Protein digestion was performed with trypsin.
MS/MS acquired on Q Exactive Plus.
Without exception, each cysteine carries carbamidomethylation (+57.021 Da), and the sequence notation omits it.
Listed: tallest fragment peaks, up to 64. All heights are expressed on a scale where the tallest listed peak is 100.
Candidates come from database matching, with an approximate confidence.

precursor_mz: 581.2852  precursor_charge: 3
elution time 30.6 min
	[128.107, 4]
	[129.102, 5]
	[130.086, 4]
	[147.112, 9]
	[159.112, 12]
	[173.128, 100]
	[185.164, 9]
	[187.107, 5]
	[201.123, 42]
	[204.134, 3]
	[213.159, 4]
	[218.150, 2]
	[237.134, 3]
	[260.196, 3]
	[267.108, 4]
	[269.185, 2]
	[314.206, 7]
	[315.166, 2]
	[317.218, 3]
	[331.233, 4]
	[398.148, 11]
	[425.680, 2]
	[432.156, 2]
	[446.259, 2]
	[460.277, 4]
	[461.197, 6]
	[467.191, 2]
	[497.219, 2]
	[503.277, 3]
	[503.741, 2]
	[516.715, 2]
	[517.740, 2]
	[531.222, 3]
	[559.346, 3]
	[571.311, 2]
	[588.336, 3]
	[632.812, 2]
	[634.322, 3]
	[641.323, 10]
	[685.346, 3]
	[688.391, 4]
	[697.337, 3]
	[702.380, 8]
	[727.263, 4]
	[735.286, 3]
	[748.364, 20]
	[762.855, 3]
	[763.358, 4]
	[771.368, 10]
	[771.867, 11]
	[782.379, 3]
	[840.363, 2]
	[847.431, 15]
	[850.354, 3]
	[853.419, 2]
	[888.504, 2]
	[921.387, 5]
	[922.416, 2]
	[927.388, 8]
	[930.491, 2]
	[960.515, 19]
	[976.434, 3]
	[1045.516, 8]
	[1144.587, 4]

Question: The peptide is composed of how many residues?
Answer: Length: 15 residues.

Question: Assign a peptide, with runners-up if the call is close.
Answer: SLMEHVDDLNQEAIK [0.99]

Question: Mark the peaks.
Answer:
147.112,y1+
260.196,y2+
331.233,y3+
460.277,y4+
588.336,y5+
702.380,y6+
930.491,y8+
1045.516,y9+
1144.587,y10+
641.323,y11++
771.368,y13++
201.123,b2+
697.337,b6+
927.388,b8+
129.102,y1-H2O+
130.086,y1-NH3+
314.206,y3-NH3+
571.311,y5-NH3+
685.346,y6-NH3+
632.812,y11-NH3++
762.855,y13-NH3++
173.128,a2+
237.134,internal HV
267.108,internal EH
398.148,internal MEH
467.191,internal HVDD
497.219,internal MEHV
763.358,y13-NH3++ 13C
771.867,y13++ 13C
Likely co-fragmented peptide: TVIVNMADVAK [z=2] - y2+ 218.150, y3+ 317.218, y6+ 634.322, y7+ 748.364, y8+ 847.431, y9+ 960.515